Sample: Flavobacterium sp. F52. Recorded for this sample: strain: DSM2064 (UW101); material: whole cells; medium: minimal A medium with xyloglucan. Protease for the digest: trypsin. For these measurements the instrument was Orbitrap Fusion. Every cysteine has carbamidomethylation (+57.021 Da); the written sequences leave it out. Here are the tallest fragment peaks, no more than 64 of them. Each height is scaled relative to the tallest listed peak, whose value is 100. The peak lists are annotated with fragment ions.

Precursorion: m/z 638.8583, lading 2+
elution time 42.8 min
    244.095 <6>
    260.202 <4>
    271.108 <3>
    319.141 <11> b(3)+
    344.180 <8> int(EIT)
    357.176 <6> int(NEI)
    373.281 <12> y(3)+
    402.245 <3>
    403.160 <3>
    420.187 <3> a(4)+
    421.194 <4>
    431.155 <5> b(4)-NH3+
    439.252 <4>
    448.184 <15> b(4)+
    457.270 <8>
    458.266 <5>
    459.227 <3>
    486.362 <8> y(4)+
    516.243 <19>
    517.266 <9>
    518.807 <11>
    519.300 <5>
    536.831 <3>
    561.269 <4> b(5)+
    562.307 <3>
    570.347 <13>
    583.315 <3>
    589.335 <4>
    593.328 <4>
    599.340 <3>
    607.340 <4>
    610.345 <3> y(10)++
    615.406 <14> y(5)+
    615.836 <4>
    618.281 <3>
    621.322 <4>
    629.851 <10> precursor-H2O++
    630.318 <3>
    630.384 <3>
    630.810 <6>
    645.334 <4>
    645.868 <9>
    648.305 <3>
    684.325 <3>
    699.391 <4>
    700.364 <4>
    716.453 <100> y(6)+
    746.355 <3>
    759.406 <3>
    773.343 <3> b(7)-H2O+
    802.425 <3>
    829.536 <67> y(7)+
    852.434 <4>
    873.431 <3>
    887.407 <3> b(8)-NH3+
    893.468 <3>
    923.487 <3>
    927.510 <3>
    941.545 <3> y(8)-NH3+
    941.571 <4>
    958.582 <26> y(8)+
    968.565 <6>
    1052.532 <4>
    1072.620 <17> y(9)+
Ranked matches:
#1 GFNEITELILK 0.99
Precursor error: -4.2 ppm
Cleavages seen: 8 of 10
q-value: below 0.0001
Order not shown by the fragments: I9-K11